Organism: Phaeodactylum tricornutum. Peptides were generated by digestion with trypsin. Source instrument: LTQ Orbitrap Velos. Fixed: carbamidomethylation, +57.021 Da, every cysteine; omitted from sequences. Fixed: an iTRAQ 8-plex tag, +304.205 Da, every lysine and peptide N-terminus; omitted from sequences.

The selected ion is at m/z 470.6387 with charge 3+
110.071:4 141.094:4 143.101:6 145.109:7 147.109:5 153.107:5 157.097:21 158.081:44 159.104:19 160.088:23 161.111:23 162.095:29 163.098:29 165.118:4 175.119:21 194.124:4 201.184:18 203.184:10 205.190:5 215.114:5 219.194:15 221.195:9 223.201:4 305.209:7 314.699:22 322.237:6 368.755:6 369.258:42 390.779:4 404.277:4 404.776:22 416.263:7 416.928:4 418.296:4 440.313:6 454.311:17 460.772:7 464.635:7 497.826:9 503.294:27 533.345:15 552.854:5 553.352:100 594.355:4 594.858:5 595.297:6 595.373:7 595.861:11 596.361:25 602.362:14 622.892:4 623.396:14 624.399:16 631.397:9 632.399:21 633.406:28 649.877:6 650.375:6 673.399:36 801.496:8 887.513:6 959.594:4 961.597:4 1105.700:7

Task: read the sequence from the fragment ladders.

Precursor: m/z 470.6387; charge: 3+; neutral mass: 1408.894 Da.

The y ladder begins at 19.018 (water plus a proton) and is read from the C-terminus:
y1 175.119: +156.101 = R
y ion 416.263: +241.144 = possibly L/I + Q (order not shown)
y ion 503.294: +87.031 = S
y ion 602.362: +99.068 = V
y ion 673.399: +71.037 = A
MH+ - last y ion: 736.50 = K(+304.21) with the terminal +304.21

Together the steps give KAVS(241.144 Da)R, with each open stretch written as its mass.

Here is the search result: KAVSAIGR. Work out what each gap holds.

241.144: AIG, 241.143 by calculation
Its calculated mass is 1408.898 Da, and the precursor gives 1408.894.

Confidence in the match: 0.99
Peak assignments: [(175.119, "y1"), (416.263, "y4"), (503.294, "y5"), (602.362, "y6"), (673.399, "y7"), (369.258, "b1++"), (404.776, "b2++"), (454.311, "b3++"), (497.826, "b4++"), (533.345, "b5++"), (215.114, "y2-NH3"), (464.635, "precursor-H2O+++")]